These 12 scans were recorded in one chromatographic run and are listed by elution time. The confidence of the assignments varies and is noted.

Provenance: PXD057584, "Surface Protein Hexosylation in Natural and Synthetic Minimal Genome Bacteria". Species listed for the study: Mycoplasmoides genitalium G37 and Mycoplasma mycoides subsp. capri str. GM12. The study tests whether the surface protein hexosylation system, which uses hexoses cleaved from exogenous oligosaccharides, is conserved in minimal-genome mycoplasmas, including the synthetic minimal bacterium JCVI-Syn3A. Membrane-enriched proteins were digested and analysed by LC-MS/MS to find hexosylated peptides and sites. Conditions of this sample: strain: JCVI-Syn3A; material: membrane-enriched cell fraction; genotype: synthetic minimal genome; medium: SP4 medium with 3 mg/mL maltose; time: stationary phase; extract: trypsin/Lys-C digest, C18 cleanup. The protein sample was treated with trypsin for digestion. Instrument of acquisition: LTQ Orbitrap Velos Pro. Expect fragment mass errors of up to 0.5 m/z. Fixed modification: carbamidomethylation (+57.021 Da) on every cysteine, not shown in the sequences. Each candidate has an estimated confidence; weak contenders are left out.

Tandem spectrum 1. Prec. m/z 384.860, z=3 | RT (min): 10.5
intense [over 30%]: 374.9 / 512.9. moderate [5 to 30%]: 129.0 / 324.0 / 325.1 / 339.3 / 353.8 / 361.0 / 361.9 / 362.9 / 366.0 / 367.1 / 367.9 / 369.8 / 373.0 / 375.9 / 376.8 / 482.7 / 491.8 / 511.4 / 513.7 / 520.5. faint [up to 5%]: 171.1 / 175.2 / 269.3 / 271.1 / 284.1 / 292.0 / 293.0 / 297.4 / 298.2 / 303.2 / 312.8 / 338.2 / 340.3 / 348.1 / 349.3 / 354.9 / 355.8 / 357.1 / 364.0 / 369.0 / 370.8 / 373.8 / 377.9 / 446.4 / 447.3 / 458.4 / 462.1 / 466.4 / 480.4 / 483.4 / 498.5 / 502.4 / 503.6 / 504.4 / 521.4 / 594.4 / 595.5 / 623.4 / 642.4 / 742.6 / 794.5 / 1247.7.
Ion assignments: -
First choice: not identified
Neutral mass: 1151.558 Da

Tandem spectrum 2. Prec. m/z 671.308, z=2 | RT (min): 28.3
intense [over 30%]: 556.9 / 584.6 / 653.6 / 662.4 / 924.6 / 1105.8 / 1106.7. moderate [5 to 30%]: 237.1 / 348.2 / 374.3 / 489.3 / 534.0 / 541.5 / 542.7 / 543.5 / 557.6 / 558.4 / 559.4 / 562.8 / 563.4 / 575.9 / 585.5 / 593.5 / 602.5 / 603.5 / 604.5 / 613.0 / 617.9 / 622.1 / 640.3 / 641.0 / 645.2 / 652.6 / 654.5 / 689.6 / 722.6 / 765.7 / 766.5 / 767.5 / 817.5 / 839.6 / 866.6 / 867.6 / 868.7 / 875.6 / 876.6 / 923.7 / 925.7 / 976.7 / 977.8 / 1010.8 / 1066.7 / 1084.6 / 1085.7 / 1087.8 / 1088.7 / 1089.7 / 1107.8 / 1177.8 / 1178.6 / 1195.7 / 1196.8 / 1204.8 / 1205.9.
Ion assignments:
  489.3 y4
  603.5 y5 +N
  766.5 y6 +Y
  867.6 y7 +T
  924.6 y8 +G
  1084.6 y9 +C
  593.5 y10 2+ +T
  622.1 y11 2+ +G
  1195.7 b11
  1066.7 y9-H2O
  584.6 y10-H2O 2+
  1177.8 b11-H2O
  1178.6 b11-NH3
  662.4 p-H2O 2+
  604.5 y5 13C
  767.5 y6 13C
  868.7 y7 13C
  925.7 y8 13C
  1085.7 y9 13C
  1196.8 b11 13C
First choice: VGTCGTYNNDIK, 99%
Formula: C55H88N16O21S
Matched intensity: 40%
Cleavages seen: 9 of 11
Protein: Uridine phosphorylase (TS59_0916, A0AAE2EJ91)
Neutral mass: 1340.601 Da
Order taken from the database: N9-I11

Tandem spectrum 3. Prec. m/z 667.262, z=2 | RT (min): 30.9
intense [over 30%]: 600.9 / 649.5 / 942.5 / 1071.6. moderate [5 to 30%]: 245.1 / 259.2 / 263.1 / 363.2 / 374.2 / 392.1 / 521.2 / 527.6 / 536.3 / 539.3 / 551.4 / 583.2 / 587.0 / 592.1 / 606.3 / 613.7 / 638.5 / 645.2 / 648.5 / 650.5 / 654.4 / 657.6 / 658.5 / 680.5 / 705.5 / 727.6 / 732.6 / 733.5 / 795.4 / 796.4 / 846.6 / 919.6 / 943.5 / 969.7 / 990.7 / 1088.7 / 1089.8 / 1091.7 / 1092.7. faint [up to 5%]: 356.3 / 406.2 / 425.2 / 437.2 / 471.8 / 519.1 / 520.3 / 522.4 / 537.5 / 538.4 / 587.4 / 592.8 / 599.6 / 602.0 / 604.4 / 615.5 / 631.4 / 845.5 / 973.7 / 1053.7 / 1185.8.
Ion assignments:
  392.1 y3 +EED
  539.3 y4 +F
  654.4 y5 +D
  437.2 b4
  551.4 b5 +N
  680.5 b6 +E
  795.4 b7 +D
  942.5 b8 +F
  1071.6 b9 +E
  536.3 b9 2+
  600.9 b10 2+ +E
  245.1 y2-H2O
  374.2 y3-H2O
  521.2 y4-H2O
  592.1 b10-H2O 2+
  796.4 b7 13C
  943.5 b8 13C
First choice: HGLENEDFEED, 95%
Formula: C55H76N14O25
Matched intensity: 52%
Cleavages seen: 7 of 10
Protein: DNA topoisomerase (ATP-hydrolyzing) (gyrA, A0AAE2EHM6)
Neutral mass: 1332.509 Da
Order taken from the database: H1-E4

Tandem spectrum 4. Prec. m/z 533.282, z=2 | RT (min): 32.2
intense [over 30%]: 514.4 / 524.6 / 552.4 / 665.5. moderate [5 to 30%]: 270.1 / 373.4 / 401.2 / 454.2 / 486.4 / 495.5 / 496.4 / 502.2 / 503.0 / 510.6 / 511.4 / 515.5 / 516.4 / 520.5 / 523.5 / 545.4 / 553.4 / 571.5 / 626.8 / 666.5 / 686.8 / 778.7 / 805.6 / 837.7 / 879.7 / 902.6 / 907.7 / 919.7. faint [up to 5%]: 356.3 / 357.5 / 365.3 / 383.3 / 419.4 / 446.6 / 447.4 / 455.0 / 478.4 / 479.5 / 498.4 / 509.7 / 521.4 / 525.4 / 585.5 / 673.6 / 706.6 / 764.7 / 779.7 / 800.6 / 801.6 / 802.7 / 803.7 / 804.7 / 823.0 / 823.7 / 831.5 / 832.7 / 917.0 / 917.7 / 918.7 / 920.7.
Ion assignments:
  495.5 y4
  552.4 y5 +G
  665.5 y6 +L
  778.7 y7 +I
  907.7 y8 +E
  401.2 b4
  514.4 b5 +L
  571.5 b6 +G
  919.7 b9 +NYA
  478.4 y4-NH3
  270.1 b3-H2O
  383.3 b4-H2O
  496.4 b5-H2O
  831.5 b8-NH3
  902.6 b9-NH3
  373.4 a4
  524.6 p-H2O 2+
  515.5 b5 13C
  666.5 y6 13C
  779.7 y7 13C
  920.7 b9 13C
First choice: GTEILGNYAK, 90%
Formula: C47H76N12O16
Matched intensity: 62%
Cleavages seen: 6 of 9
Protein: lipoate--protein ligase (TS59_0577, A0AAE2EHI8)
Neutral mass: 1064.549 Da
Order taken from the database: G1-T2, N7-A9

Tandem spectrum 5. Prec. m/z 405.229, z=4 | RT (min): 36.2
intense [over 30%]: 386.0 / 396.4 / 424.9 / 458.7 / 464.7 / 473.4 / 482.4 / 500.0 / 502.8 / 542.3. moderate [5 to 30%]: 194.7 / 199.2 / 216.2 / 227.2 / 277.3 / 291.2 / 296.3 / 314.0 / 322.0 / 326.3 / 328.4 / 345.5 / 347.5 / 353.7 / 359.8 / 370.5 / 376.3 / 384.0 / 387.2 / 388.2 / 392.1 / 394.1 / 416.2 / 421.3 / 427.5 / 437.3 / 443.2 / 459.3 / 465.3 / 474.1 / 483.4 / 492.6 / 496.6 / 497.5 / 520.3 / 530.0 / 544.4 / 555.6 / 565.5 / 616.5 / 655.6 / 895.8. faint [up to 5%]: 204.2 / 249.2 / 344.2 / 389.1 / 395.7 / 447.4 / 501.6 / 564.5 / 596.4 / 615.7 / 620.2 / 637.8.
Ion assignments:
  204.2 y2 +GK
  296.3 y5 2+ +LHH
  396.4 y7 2+ +TV
  424.9 y8 2+ +G
  482.4 y9 2+ +D
  322.0 y9 3+
  359.8 y10 3+ +L
  596.4 y11 2+ +D
  502.8 y14 3+ +IVT
  227.2 b2 +LI
  326.3 b3 +V
  542.3 b5 +TD
  655.6 b6 +L
  328.4 b6 2+
  386.0 b7 2+ +D
  199.2 a2
  464.7 b9 2+ or y13 3+
First choice: LIVTDLDGTVLHHGK, 95%
Formula: C72H120N20O22
Matched intensity: 48%
Cleavages seen: 10 of 14
Protein: HAD hydrolase, IIB family protein (TS59_0086, A0AAE2EHU3)
Neutral mass: 1616.887 Da
Order taken from the database: T9-V10, L11-H13, G14-K15

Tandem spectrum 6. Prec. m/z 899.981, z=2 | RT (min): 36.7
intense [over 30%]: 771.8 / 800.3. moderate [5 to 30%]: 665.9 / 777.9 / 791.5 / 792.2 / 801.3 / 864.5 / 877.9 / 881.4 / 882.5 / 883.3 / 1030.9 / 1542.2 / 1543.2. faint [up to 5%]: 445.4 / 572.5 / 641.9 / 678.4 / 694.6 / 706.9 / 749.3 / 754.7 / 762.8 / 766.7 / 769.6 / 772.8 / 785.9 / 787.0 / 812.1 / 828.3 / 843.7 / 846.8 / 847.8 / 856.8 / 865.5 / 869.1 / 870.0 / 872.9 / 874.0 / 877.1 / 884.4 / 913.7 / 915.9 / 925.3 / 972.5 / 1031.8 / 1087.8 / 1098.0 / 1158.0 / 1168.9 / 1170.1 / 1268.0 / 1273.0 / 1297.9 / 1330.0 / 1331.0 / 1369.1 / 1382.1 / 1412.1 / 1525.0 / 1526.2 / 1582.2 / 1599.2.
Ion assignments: -
First choice: ENTDPKLAVEAENIKK, 40%
Neutral mass: 1797.947 Da

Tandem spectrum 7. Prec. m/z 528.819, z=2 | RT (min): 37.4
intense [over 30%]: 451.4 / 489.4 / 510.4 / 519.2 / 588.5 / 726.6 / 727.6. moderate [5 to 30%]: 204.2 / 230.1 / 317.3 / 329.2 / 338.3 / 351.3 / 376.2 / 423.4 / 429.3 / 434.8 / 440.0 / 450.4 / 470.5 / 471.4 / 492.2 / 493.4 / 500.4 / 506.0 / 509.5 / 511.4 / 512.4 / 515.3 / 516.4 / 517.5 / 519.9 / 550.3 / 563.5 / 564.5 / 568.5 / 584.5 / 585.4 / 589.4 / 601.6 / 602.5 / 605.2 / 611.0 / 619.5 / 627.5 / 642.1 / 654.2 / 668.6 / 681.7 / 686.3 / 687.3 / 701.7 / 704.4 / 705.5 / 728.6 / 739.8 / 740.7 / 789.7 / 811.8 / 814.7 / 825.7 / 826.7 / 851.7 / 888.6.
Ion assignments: -
First choice: no reliable match
Neutral mass: 1055.623 Da

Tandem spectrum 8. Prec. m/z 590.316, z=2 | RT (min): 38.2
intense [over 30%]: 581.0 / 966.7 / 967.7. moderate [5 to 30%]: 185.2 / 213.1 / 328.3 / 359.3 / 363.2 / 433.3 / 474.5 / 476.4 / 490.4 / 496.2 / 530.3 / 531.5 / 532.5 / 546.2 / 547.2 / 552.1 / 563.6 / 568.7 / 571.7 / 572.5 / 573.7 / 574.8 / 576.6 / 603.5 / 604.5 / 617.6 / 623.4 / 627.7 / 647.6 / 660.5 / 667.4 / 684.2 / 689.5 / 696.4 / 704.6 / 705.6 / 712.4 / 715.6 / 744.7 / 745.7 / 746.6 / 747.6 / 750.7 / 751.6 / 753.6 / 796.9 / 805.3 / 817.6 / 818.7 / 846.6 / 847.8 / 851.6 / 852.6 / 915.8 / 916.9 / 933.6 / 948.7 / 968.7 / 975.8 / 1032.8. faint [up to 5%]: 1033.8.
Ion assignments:
  363.2 y3 +DTK
  476.4 y4 +I
  660.5 y6 +AI
  747.6 y7 +S
  846.6 y8 +V
  975.8 y9 +E
  433.3 b4
  704.6 b7 +SAI
  817.6 b8 +I
  581.0 p-H2O 2+
First choice: GFEVSAIIDTK, 80%
Neutral mass: 1178.617 Da

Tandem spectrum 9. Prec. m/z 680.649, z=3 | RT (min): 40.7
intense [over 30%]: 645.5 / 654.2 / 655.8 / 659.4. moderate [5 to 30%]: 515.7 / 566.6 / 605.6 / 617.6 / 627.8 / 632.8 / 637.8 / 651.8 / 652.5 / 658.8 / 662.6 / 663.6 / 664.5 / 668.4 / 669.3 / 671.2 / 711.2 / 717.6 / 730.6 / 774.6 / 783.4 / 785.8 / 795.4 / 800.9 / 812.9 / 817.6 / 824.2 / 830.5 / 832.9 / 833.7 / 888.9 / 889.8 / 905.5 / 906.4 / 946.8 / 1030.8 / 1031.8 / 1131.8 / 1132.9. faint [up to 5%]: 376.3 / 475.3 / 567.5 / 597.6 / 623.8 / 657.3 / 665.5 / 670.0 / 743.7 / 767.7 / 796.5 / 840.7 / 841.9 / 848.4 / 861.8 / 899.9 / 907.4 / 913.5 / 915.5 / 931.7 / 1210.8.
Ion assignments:
  376.3 y3 +DNK
  475.3 y4 +V
  717.6 y6 +NQ
  830.5 y7 +L
  654.2 y11 2+
  662.6 b12 2+
  783.4 b14 2+ +NQ
  832.9 b15 2+ +V
First choice: MNGTNESLTDFLNQVDNK, 90%
Formula: C84H134N24O33S
Matched intensity: 19%
Cleavages seen: 5 of 17
Protein: Triosephosphate isomerase (tpiA, Q6MSF2)
Neutral mass: 2038.925 Da
Order taken from the database: M1-S7, L8-F11, N13-Q14, D16-K18

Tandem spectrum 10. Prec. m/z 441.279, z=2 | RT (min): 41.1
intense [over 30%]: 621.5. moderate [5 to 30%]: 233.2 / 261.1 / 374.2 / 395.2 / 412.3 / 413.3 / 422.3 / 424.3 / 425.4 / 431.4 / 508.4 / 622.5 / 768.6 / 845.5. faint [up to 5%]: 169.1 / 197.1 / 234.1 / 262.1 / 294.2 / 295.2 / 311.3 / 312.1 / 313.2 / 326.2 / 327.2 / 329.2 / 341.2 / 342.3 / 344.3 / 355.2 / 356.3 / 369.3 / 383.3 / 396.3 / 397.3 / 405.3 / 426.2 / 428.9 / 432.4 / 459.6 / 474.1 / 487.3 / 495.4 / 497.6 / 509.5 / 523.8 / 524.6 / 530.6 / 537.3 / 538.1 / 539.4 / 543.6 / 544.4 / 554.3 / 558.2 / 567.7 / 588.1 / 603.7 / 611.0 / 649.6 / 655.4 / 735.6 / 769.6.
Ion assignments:
  395.2 y3 +FTK
  508.4 y4 +I
  621.5 y5 +L
  768.6 y6 +F
  261.1 b2 +IF
  374.2 b3 +L
  487.3 b4 +I
  356.3 b3-H2O
  233.2 a2
  509.5 y4 13C
  622.5 y5 13C
  769.6 y6 13C
First choice: IFLIFTK, 80%
Neutral mass: 880.543 Da

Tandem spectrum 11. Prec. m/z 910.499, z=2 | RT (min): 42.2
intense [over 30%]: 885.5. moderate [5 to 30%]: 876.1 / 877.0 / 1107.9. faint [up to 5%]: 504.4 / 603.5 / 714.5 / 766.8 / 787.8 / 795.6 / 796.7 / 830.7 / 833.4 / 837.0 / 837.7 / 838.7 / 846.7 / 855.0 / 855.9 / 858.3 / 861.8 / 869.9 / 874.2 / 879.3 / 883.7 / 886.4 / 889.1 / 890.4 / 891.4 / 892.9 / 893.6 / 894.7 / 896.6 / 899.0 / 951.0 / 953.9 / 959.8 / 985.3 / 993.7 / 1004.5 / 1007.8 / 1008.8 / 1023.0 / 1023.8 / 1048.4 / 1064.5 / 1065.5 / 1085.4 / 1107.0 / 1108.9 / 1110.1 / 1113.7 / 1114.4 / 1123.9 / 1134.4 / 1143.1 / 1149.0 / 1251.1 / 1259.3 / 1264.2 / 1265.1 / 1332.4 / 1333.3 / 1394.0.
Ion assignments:
  837.7 y7
  1007.8 y9 +GI
  858.3 y16-H2O 2+
  838.7 y7 13C
First choice: SLNIANTVGIASYEVLR, 40%
Neutral mass: 1818.983 Da

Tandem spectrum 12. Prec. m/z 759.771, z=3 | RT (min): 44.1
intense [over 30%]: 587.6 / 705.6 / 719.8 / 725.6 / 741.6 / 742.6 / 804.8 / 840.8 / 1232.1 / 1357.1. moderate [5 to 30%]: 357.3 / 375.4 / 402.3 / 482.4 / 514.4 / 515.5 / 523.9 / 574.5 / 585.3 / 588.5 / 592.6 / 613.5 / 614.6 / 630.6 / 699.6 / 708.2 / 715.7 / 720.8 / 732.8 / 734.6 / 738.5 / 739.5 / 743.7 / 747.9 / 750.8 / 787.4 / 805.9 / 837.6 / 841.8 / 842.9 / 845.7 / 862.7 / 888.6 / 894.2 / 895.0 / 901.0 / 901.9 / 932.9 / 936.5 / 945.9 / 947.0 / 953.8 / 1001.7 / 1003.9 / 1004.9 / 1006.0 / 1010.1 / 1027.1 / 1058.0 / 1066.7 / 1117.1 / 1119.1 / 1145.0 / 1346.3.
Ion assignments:
  592.6 y5
  705.6 y6 +L
  804.8 y7 +V
  932.9 y8 +K
  719.8 y12 2+
  725.6 b6
  840.8 b7 +D
  1003.9 b8 +Y
  1117.1 b9 +L
  1232.1 b10 +D
  787.4 b13 2+ +NKV
  936.5 b16 2+ +LNA
  805.9 y7 13C
  841.8 b7 13C
First choice: IRQTIIDYLDNKVLNAFIK, 75%
Neutral mass: 2276.291 Da